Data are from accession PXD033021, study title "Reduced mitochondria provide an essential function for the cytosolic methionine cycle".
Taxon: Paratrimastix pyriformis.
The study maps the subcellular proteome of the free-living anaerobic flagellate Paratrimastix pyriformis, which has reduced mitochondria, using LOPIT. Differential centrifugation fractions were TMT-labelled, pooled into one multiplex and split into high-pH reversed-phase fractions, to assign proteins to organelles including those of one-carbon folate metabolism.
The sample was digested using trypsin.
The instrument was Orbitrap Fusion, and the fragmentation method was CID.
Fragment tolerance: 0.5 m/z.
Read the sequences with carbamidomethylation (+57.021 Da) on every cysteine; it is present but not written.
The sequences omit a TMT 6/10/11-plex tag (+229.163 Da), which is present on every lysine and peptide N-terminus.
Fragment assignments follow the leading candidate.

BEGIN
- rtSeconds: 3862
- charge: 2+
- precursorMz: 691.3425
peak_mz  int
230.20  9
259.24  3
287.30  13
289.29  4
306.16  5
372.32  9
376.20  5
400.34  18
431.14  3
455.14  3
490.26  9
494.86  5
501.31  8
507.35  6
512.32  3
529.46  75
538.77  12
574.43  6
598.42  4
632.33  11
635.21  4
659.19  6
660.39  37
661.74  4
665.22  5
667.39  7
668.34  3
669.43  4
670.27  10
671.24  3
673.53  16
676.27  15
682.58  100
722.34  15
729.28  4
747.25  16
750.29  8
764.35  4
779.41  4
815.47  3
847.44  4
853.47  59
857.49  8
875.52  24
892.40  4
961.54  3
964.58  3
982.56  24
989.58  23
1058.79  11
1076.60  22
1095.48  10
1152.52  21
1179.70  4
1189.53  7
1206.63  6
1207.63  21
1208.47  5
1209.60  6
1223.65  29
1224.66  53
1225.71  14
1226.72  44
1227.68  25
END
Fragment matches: 306.16 [y2] | 507.35 [y4] | 722.34 [y6] | 853.47 [y7] | 982.56 [y8] | 1095.48 [y9] | 287.30 [b1] | 400.34 [b2] | 529.46 [b3] | 660.39 [b4] | 875.52 [b6] | 989.58 [b7] | 1076.60 [b8] | 1207.63 [b9] | 289.29 [y2-NH3] | 376.20 [y3-NH3] | 490.26 [y4-NH3] | 964.58 [y8-H2O] | 512.32 [b3-NH3] | 857.49 [b6-H2O] | 1189.53 [b9-H2O] | 259.24 [a1] | 372.32 [a2] | 501.31 [a3] | 961.54 [a7] | 1179.70 [a9] | 682.58 [parent-H2O 2+] | 1208.47 [b9 13C]
Proposed peptide: GLEMSQNSMR
Probability: 99%
PTMs: only the fixed ones; Chemical formula: C52[13C]4H97N16[15N]O19S2; Theoretical neutral mass: 1380.6693 Da; Matched intensity: 58%; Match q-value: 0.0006; Termini: one end was not made by the enzyme